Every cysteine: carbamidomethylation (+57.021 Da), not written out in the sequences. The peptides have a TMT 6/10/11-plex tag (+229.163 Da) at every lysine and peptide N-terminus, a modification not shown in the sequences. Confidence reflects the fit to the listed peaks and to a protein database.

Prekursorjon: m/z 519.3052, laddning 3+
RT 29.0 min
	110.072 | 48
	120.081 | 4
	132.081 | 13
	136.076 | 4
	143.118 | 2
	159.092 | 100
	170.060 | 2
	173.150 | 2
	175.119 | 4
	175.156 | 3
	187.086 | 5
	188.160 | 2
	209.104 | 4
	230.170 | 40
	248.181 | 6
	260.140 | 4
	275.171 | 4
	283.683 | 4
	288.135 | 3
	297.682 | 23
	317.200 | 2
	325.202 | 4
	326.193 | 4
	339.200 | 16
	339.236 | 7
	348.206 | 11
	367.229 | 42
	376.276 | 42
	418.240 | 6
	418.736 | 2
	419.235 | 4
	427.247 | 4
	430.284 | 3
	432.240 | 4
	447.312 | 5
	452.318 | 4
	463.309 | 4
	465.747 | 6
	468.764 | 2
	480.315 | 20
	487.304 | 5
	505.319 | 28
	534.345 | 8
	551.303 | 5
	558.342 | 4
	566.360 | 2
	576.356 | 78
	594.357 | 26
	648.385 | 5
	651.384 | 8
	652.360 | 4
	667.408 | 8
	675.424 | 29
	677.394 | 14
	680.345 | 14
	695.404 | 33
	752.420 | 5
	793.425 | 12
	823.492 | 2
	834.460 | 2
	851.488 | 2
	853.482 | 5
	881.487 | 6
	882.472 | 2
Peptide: HINTWVAEK, near certain, 99%
PTMs: only the fixed ones; Elemental formula: C66[13C]8H116N16[15N]2O18; Calculated monoisotopic mass: 1554.8924 Da; Error: +0.9 ppm; Share of listed intensity explained: 77%; Backbone bonds with an ion: 8 of 8; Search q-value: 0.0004; Protein's organism: Homo sapiens; Order not fixed by the main ion series: none
Assigned peaks:
110.072 imm. H
159.092 imm. W
230.170 tag ion
260.140 TW-CO internal
288.135 TW internal
297.682 b3^2+
339.200 b4-H2O^2+
339.236 a1
348.206 b4^2+
367.229 b1
376.276 y1
432.240 b5-H2O^2+
452.318 a2
480.315 b2
487.304 y2-H2O
505.319 y2
558.342 y3-H2O
566.360 a3
576.356 y3
594.357 b3
667.408 a4
675.424 y4
677.394 b4-H2O
695.404 b4
881.487 b5
Probably mixed in: YSAELHVAHWNSAK (4+, m/z 518.53): y2 447.312, y3 534.345, b3 551.303, y4 648.385, b4 680.345, b5 793.425

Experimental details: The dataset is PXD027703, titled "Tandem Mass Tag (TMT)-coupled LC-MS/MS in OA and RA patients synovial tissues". The sample was sourced from Homo sapiens. Protein digestion was performed with trypsin. Acquisition: HCD on Q Exactive.